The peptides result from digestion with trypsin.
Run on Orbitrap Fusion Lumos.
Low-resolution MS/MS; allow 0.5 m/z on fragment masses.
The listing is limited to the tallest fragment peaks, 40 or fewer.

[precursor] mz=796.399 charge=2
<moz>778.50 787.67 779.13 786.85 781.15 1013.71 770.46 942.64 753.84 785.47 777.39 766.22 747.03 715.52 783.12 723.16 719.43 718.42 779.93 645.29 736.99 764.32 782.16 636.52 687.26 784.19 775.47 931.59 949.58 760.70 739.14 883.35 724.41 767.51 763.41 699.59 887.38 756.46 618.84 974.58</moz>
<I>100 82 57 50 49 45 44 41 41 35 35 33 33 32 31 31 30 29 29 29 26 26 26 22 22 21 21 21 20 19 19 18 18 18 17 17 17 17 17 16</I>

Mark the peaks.
715.52,y6
942.64,y8
1013.71,y9
747.03,y13 2+
764.32,b7
787.67,precursor-H2O 2+

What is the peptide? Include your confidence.
VGFFQANLTHDNTK, secure

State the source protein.
Apple domain-containing protein (SELMODRAFT_430784, D8TAI2), residues 498 to 511 (not unique: other genes encoding it, 1).

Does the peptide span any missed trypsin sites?
There are none.